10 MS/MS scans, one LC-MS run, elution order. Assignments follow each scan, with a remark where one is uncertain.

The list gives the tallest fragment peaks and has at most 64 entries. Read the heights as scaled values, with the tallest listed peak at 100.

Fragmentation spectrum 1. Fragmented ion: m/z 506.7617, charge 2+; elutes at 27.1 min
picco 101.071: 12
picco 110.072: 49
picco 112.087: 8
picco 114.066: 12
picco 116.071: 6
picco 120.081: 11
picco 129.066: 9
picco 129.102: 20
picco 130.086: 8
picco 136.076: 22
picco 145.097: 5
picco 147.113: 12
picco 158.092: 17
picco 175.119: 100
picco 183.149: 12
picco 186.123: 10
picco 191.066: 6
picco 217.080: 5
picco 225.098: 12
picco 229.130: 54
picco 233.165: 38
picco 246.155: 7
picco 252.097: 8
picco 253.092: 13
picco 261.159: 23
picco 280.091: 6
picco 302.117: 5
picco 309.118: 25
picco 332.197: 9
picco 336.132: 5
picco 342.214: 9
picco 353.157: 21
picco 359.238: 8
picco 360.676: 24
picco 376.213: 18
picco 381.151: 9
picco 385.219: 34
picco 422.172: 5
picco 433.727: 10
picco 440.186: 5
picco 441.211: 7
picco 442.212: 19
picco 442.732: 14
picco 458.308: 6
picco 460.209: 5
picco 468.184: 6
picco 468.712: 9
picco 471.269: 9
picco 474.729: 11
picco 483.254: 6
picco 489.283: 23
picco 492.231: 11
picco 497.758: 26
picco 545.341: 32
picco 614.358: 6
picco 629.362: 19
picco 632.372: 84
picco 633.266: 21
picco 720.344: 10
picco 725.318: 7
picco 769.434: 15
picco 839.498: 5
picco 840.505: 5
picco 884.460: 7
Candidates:
1. GADHSSVAIR	very strong
From protein: Putative mitochondrial transporter UCP3 (Ucp3, P56501); Neutral mass: 1011.509 Da; Residues the ladder does not order: G1-A2
Marked peaks: 101.071 (a2), 110.072 (Imm-H), 112.087 (Imm-R-NH3), 129.066 (b2), 158.092 (y1-NH3), 175.119 (y1), 225.098 (int(HS)), 253.092 (int(DH)), 342.214 (y3-NH3), 353.157 (a4), 359.238 (y3), 376.213 (y7-H2O++), 381.151 (b4), 385.219 (y7++), 433.727 (y8-H2O++), 440.186 (a5), 442.732 (y8++), 458.308 (y4), 468.184 (b5), 497.758 (p-H2O++), 545.341 (y5), 614.358 (y6-H2O), 632.372 (y6), 725.318 (b8), 769.434 (y7), 884.460 (y8)

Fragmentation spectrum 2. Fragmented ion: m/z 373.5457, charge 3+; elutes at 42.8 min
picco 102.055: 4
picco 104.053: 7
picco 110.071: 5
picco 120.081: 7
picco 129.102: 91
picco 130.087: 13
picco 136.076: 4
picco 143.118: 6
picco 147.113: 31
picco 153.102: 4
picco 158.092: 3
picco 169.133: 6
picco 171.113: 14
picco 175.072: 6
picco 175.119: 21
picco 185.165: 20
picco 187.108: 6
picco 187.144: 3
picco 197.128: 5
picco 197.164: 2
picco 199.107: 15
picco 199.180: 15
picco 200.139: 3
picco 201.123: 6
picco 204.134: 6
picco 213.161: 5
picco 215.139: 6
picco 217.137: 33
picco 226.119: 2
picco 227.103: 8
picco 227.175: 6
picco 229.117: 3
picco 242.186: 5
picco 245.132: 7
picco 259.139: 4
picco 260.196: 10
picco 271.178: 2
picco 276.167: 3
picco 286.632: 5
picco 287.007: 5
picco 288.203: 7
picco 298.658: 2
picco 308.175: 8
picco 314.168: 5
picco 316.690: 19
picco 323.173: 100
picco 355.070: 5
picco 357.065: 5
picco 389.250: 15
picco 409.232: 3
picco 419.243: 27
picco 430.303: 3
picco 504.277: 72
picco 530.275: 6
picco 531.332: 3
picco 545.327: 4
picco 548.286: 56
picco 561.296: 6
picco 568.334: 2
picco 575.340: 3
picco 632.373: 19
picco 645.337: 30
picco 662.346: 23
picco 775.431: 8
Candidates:
1. [Acetyl]-SMILSASVIR	moderate
Neutral mass: 1117.615 Da
Marked peaks: 102.055 (a1), 104.053 (Imm-M), 158.092 (y1-NH3), 175.119 (y1), 271.178 (y2-NH3), 288.203 (y2), 308.175 (y6-NH3++), 316.690 (y6++), 632.373 (y6)

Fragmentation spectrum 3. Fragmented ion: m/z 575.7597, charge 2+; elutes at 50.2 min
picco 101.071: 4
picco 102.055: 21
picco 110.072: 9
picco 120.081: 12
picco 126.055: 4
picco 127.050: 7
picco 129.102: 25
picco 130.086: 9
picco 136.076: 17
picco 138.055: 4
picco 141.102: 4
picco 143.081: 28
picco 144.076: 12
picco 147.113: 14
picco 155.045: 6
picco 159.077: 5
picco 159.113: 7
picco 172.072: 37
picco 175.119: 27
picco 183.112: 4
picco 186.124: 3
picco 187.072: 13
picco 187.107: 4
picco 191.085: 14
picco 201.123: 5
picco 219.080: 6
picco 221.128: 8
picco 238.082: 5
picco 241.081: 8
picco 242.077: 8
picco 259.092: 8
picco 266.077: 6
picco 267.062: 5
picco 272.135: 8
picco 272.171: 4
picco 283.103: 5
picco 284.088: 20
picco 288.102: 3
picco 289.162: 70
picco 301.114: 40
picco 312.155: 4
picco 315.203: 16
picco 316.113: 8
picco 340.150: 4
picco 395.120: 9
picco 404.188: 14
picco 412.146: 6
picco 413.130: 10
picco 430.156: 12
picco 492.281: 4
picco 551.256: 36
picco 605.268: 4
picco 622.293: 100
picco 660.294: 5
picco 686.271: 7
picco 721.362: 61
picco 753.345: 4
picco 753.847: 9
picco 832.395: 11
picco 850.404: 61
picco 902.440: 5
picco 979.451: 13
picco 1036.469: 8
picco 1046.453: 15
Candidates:
1. NGEEVAFDNR	very strong
From protein: Titin (Ttn, A2ASS6); Neutral mass: 1149.505 Da; Residues the ladder does not order: none
Marked peaks: 102.055 (Imm-E), 120.081 (Imm-F), 144.076 (a2), 155.045 (b2-NH3), 159.077 (int(GE-CO)), 172.072 (b2), 175.119 (y1), 187.072 (int(GE)), 241.081 (int(EE-H2O)), 259.092 (int(EE)), 272.135 (y2-NH3), 283.103 (b3-H2O), 284.088 (b3-NH3), 289.162 (y2), 301.114 (b3), 316.113 (int(GEE)), 404.188 (y3), 412.146 (b4-H2O), 413.130 (b4-NH3), 430.156 (b4), 551.256 (y4), 605.268 (y5-NH3), 622.293 (y5), 721.362 (y6), 832.395 (y7-H2O), 850.404 (y7), 979.451 (y8), 1036.469 (y9)

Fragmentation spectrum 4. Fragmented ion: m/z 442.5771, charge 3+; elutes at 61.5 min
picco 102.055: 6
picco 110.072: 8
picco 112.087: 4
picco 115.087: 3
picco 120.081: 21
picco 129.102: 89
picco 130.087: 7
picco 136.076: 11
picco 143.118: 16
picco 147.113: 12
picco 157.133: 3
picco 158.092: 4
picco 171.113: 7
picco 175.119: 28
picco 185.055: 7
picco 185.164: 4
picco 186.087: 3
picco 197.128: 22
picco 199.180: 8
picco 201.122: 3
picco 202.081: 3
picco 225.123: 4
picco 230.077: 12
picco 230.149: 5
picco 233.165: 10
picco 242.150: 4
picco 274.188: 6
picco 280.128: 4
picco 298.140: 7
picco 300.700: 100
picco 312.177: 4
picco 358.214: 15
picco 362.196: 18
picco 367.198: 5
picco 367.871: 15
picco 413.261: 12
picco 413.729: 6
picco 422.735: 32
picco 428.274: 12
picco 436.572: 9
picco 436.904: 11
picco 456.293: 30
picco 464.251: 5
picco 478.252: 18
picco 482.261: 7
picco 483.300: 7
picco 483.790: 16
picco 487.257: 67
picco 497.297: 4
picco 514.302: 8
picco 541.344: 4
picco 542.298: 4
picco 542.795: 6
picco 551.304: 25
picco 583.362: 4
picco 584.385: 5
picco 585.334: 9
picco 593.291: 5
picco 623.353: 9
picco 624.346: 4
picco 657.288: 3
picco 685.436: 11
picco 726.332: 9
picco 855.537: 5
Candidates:
1. [Gln->pyro-Glu]-QLKEEDGLRVR	very strong
From protein: Vesicle-associated membrane protein-associated protein B (Vapb, Q9QY76); Neutral mass: 1324.709 Da; Residues the ladder does not order: Q1-L2, G7-R9
Marked peaks: 102.055 (Imm-E), 112.087 (Imm-R-NH3), 143.118 (int(GL-CO)), 158.092 (y1-NH3), 171.113 (int(GL)), 175.119 (y1), 197.128 (a2), 225.123 (b2), 274.188 (y2), 300.700 (y5++), 358.214 (y6++), 367.871 (y9+++), 413.261 (y3-NH3), 413.729 (y7-H2O++), 422.735 (y7++), 436.572 (p-H2O+++), 436.904 (p-NH3+++), 464.251 (b4-H2O), 478.252 (y8-H2O++), 482.261 (b4), 487.257 (y8++), 542.298 (y9-H2O++), 542.795 (y9-NH3++), 551.304 (y9++), 583.362 (y5-NH3), 593.291 (b5-H2O), 726.332 (b6)

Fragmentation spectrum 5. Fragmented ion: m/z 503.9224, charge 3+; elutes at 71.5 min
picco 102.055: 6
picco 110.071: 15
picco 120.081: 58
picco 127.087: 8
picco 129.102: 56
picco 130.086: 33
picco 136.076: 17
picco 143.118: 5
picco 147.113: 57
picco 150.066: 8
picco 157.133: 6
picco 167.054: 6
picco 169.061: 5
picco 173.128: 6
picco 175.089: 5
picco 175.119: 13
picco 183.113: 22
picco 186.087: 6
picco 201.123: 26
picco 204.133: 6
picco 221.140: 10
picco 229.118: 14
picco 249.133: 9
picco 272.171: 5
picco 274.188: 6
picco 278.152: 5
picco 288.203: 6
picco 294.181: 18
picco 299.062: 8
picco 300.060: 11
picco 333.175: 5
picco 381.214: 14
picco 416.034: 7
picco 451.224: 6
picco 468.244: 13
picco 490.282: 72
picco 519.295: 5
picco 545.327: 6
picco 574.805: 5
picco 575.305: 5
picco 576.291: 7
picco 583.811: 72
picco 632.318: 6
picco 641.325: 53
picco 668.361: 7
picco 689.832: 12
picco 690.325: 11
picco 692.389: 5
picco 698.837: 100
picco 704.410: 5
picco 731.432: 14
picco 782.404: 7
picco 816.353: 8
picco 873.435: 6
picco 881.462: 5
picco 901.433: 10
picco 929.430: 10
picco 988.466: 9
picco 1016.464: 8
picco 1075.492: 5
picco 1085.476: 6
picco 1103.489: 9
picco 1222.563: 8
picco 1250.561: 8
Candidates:
1. LDDERVNSLSSFK	very strong
From protein: Collagen alpha-2(VI) chain (Col6a2, Q02788); Neutral mass: 1508.745 Da; Residues the ladder does not order: R5-V6
Marked peaks: 102.055 (Imm-E), 120.081 (Imm-F), 129.102 (y1-H2O), 130.086 (y1-NH3), 147.113 (y1), 201.123 (a2), 229.118 (b2), 294.181 (y2), 381.214 (y3), 468.244 (y4), 519.295 (y9++), 574.805 (y10-H2O++), 575.305 (y10-H2O++ 13C), 583.811 (y10++), 632.318 (y11-H2O++), 641.325 (y11++), 668.361 (y6), 689.832 (y12-H2O++), 690.325 (y12-NH3++), 698.837 (y12++), 782.404 (y7), 901.433 (a8), 929.430 (b8)

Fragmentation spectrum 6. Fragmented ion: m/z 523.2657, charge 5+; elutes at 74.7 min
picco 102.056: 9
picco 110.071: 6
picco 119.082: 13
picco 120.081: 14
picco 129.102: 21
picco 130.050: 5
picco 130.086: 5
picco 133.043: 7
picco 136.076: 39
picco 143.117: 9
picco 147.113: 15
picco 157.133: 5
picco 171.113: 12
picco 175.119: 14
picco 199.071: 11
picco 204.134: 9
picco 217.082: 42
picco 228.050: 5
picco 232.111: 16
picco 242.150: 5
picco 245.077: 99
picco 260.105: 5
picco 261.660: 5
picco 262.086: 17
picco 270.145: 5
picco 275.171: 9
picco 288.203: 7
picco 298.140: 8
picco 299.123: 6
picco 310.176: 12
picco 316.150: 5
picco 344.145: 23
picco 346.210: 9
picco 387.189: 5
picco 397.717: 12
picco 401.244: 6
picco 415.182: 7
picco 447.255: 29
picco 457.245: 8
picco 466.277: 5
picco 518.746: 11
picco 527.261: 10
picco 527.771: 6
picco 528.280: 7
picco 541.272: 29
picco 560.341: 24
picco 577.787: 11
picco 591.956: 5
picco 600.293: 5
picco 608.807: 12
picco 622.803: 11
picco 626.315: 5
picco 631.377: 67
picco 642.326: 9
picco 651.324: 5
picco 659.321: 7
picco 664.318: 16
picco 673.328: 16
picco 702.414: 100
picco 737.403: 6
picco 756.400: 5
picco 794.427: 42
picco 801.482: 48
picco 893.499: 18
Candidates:
1. DNKEIRPGGNYTITC[Carbamidomethyl]VGNTPHLR	very strong
From protein: Titin (Ttn, A2ASS6); Neutral mass: 2611.292 Da; Residues the ladder does not order: D1-I5, P7-N10, N18-T19, P20-H21
Marked peaks: 102.056 (Imm-E), 110.071 (Imm-H), 133.043 (Imm-C(cam)), 136.076 (Imm-Y), 175.119 (y1), 261.660 (y4++), 288.203 (y2), 397.717 (y7++), 447.255 (y8++), 518.746 (y9-NH3++), 527.261 (y9++), 541.272 (b10++), 577.787 (y10++), 600.293 (b5), 622.803 (b11++), 664.318 (b12-H2O++), 673.328 (b12++), 737.403 (y6), 756.400 (b6), 794.427 (y7), 893.499 (y8)

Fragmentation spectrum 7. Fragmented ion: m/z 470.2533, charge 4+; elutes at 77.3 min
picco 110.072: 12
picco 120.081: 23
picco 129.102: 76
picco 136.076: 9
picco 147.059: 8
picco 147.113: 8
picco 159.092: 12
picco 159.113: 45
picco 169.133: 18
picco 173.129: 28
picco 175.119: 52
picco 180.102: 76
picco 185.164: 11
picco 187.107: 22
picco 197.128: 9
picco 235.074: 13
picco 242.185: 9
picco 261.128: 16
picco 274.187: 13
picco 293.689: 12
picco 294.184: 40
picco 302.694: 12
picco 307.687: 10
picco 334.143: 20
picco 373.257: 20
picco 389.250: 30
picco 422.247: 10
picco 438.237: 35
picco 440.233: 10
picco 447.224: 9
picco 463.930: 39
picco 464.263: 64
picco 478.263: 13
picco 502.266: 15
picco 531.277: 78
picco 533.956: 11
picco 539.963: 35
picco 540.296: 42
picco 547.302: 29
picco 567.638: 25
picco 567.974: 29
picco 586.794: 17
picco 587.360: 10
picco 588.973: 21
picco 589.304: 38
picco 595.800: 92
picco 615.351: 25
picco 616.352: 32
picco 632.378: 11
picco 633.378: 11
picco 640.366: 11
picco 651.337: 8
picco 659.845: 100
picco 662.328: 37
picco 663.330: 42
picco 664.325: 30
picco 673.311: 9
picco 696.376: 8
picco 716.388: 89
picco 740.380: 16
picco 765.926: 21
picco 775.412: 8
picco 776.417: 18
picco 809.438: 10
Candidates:
1. IM[Oxidation]SVIKEWGTGRDTLR	very strong
From protein: Sarcoplasmic/endoplasmic reticulum calcium ATPase 1 (Atp2a1, Q8R429); Neutral mass: 1876.984 Da; Residues the ladder does not order: G9-D13, T14-L15
Marked peaks: 159.092 (Imm-W), 175.119 (y1), 197.128 (b2-CH4SO), 261.128 (b2), 334.143 (int(M[Oxidation]SV)), 389.250 (y3), 438.237 (y8++), 440.233 (y11+++), 447.224 (b4), 502.266 (b8++), 531.277 (y9++), 539.963 (y14+++), 540.296 (y14+++ 13C), 586.794 (y10-H2O++), 588.973 (y15+++), 589.304 (y15+++ 13C), 595.800 (y10++), 651.337 (y11-NH3++), 659.845 (y11++), 716.388 (y12++), 765.926 (y13++), 809.438 (y14++)

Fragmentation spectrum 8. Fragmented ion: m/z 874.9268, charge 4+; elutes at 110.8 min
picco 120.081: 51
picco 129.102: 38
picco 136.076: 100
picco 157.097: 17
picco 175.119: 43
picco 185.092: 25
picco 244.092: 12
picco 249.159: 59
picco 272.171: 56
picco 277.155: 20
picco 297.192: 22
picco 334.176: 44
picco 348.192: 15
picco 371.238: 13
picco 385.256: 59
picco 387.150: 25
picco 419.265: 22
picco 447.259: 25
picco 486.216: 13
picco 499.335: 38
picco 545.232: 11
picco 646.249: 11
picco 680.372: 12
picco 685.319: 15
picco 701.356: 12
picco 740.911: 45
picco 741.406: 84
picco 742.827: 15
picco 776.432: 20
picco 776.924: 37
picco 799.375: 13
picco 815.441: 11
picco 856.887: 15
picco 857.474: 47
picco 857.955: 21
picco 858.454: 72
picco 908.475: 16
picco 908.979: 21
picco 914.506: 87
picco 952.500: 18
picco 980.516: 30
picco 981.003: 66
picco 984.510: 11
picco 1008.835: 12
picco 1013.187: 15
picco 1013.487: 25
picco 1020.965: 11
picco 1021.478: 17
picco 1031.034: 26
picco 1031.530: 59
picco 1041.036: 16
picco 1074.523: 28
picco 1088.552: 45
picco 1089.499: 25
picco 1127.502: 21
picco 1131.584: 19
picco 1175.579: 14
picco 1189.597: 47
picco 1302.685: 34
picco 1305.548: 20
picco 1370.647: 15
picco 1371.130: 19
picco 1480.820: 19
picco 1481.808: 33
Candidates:
1. VDGDVC[Carbamidomethyl]SLNEFSITGSTYAPEGEVLKNDKPVR	strong
From protein: Sarcoplasmic/endoplasmic reticulum calcium ATPase 1 (Atp2a1, Q8R429); Neutral mass: 3495.678 Da; Residues the ladder does not order: V1-D4, S7-I13, G15-S16, P20-D28, P30-V31
Marked peaks: 120.081 (Imm-F), 136.076 (Imm-Y), 175.119 (y1), 348.192 (int(FSI)), 371.238 (y3), 387.150 (b4), 486.216 (b5), 499.335 (y4), 646.249 (b6), 740.911 (y13++), 776.432 (y14++), 857.955 (y15++), 908.475 (y16++), 908.979 (y16++ 13C), 980.516 (y18++), 1031.034 (y19++), 1031.530 (y19++ 13C), 1305.548 (b12-H2O), 1480.820 (y13)

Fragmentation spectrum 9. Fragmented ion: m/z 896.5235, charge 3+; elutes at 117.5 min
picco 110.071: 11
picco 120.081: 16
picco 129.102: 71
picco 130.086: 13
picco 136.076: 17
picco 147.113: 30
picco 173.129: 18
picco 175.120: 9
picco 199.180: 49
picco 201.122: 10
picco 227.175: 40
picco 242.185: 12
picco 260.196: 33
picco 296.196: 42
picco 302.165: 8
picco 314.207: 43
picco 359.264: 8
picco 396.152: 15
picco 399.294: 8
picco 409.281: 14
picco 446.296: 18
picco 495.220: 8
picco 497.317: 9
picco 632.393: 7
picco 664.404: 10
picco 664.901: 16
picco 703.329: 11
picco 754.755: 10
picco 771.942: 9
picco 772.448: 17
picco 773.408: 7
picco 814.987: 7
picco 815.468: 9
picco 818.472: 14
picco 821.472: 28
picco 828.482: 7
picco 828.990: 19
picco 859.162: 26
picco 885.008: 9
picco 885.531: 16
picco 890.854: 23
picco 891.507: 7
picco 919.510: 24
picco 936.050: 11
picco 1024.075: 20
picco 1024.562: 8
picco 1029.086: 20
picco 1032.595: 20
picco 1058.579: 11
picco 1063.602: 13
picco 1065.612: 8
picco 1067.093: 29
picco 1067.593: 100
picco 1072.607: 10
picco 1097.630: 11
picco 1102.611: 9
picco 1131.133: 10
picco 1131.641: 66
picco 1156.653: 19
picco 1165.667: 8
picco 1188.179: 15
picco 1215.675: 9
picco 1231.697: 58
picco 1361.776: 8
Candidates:
1. ILSIKSTTLRVDQSILTGESVSVIK	very strong
From protein: Sarcoplasmic/endoplasmic reticulum calcium ATPase 1 (Atp2a1, Q8R429); Neutral mass: 2686.549 Da; Residues the ladder does not order: S6-D12, Q13-S14, G18-E19, S20-V21
Marked peaks: 129.102 (y1-H2O), 130.086 (y1-NH3), 147.113 (y1), 199.180 (a2), 227.175 (b2), 242.185 (y2-H2O), 260.196 (y2), 296.196 (b3-H2O), 314.207 (b3), 359.264 (y3), 409.281 (b4-H2O), 446.296 (y4), 632.393 (y6), 664.404 (b12++), 664.901 (b12++ 13C), 771.942 (b14++), 818.472 (y8), 828.482 (b15++), 890.854 (p-NH3+++), 919.510 (y9), 1032.595 (y10), 1058.579 (y20-NH3++), 1063.602 (b20-NH3++), 1067.093 (y20++), 1131.133 (y21++), 1156.653 (b22-NH3++), 1215.675 (y12-NH3)

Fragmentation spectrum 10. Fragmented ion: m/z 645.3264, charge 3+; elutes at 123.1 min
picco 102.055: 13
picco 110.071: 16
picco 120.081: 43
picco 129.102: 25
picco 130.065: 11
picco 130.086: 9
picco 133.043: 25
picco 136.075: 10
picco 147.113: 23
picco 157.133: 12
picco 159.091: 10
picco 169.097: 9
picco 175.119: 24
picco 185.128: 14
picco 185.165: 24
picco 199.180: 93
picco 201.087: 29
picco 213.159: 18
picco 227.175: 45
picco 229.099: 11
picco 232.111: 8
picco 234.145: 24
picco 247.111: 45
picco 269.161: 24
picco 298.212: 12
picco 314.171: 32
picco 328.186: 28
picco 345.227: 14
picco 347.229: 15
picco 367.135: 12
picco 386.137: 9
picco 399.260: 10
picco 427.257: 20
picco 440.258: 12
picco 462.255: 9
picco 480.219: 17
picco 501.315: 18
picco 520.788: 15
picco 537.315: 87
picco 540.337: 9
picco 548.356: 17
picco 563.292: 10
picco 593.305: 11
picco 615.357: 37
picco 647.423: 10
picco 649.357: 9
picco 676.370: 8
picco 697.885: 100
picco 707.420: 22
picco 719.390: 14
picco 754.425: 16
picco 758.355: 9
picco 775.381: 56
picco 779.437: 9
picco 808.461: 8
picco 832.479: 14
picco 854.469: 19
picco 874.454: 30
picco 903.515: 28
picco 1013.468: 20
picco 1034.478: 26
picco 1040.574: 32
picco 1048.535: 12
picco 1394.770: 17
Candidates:
1. VLDVLC[Carbamidomethyl]SLC[Carbamidomethyl]VC[Carbamidomethyl]NGVAVR	very strong
From protein: Ryanodine receptor 1 (Ryr1, E9PZQ0); Neutral mass: 1932.957 Da; Residues the ladder does not order: V1-L2, C6-L8, G13-V14, A15-V16
Marked peaks: 133.043 (Imm-C(cam)), 175.119 (y1), 185.165 (a2), 213.159 (b2), 328.186 (b3), 345.227 (y3), 399.260 (a4), 427.257 (b4), 501.315 (y5), 540.337 (b5), 615.357 (y6), 758.355 (y7-NH3), 775.381 (y7), 874.454 (y8), 1034.478 (y9)
Probably mixed in: LLAELPASVHALTGVDLSK, 3+, precursor 645.37. Ions: 147.113 (y1), 227.175 (b2), 234.145 (y2), 298.212 (b3), 347.229 (y3), 462.255 (y4), 719.390 (y7), 832.479 (y8), 903.515 (y9), 1040.574 (y10), 1394.770 (y14)

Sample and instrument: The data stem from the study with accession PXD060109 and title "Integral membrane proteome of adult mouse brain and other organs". Origin (species): Mus musculus. Recorded for this sample: genotype: wild type; material: skeletal muscle; extract: integral membrane fraction (carbonate-extracted); time: adult. The digesting enzyme was trypsin.